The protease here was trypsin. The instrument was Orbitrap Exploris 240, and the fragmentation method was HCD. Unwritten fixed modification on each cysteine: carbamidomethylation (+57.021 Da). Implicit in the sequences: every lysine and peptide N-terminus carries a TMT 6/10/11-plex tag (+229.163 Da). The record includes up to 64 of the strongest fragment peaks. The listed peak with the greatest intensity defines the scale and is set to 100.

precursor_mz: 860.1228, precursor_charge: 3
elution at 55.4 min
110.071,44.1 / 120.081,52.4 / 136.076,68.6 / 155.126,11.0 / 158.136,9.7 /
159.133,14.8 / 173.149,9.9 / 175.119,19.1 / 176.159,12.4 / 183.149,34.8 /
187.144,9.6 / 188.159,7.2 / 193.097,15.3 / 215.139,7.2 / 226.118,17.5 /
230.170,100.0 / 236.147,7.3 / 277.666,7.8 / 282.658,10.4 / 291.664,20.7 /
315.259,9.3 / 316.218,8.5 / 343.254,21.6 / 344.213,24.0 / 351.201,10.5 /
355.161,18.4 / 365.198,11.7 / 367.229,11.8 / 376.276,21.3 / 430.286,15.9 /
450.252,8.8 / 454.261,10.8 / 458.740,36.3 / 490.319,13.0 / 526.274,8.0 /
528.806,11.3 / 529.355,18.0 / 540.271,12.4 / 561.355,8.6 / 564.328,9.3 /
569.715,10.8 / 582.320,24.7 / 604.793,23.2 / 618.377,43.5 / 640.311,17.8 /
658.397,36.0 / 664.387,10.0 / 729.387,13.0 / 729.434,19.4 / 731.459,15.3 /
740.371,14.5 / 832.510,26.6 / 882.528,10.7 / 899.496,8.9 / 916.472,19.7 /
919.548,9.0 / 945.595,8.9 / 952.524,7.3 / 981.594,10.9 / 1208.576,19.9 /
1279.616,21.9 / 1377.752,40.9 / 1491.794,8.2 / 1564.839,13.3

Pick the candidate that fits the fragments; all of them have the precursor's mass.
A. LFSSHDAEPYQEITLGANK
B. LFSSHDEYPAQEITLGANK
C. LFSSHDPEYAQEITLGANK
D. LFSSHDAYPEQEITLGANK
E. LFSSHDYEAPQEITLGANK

E (LFSSHDYEAPQEITLGANK). Count of matched b and y ions: 11 for A, 13 for B, 11 for C, 11 for D and 16 for E.

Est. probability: 99%
Assignments:
110.071  immonium H
120.081  immonium F
136.076  immonium Y
187.144  IT-CO internal
215.139  IT internal
226.118  PQ internal
230.170  intact tag
315.259  a_1+
343.254  b_1+
355.161  PQE internal
376.276  y_1+
458.740  b_6++
490.319  b_2+
540.271  b_7++
561.355  y_3+
604.793  b_8++
618.377  y_4+
640.311  b_9++
664.387  b_4+
731.459  y_5+
832.510  y_6+
916.472  b_6+
945.595  y_7+
1208.576  b_8+
1279.616  b_9+